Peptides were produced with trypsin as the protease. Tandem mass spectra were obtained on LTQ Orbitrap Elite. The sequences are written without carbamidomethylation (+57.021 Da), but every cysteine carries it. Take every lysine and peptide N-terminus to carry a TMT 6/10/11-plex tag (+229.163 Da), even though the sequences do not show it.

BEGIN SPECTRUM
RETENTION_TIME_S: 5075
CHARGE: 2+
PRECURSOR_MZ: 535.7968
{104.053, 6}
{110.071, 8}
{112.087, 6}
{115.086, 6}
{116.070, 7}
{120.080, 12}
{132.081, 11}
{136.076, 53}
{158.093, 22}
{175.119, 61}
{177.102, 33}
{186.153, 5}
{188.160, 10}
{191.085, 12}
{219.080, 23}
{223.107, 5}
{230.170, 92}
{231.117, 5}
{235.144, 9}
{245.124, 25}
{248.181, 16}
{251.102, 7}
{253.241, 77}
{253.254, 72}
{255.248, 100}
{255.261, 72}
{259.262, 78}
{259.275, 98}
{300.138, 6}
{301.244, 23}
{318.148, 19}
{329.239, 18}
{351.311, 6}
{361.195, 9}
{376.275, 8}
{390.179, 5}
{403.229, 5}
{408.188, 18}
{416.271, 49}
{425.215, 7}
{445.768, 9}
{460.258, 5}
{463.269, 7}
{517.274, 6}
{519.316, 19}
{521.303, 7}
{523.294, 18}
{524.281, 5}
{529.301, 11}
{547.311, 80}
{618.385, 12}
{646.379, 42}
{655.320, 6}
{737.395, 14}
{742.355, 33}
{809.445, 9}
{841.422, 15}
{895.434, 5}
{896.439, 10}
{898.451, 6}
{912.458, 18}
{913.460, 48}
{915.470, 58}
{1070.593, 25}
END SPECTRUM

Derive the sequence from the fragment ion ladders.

Precursor (2+) at m/z 535.7968: neutral mass 1069.579 Da.

Take water plus a proton (19.018) as the start and read the y series from the C-terminus:
y1 175.119: +156.101 = R
y3 425.215: +250.096 = maybe S + Y; order not shown
y4 524.281: +99.066 = V
y5 655.320: +131.039 = M
y6 742.355: +87.035 = S
The gap from the last y ion to the whole peptide (MH+) is 328.23, which corresponds to V with the terminal +229.16

b series, reading in from the N-terminus, initial value a proton (1.007):
b1 329.239: +328.232 = V with the terminal +229.16
b2 416.271: +87.032 = S
b3 547.311: +131.040 = M
b4 646.379: +99.068 = V
b5 809.445: +163.066 = Y
The whole peptide (MH+ - H2O) lies 243.13 above the last b ion, matching maybe R + S; order not shown

Between the cleavages of b 809.445 and y 175.119, by the precursor mass: 87.03 = S

Sequence matched: VSMVYSR (theoretical mass 1069.579 Da).

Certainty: 98%
Interpreted peaks: 230.170 is intact tag | 547.311 is b3 | 175.119 is y1 | 136.076 is imm(Y) | 416.271 is b2 | 646.379 is b4 | 742.355 is y6 | 1070.593 is prec | 245.124 is y2-NH3 | 301.244 is a1 | 158.093 is y1-NH3 | 318.148 is int(SMV) | 519.316 is a3 | 329.239 is b1 | 408.188 is y3-NH3 | 618.385 is a4 | 529.301 is b3-H2O | 809.445 is b5 | 425.215 is y3 | 300.138 is int(SMV-H2O) | 112.087 is imm(R-NH3) | 104.053 is imm(M) | 655.320 is y5 | 524.281 is y4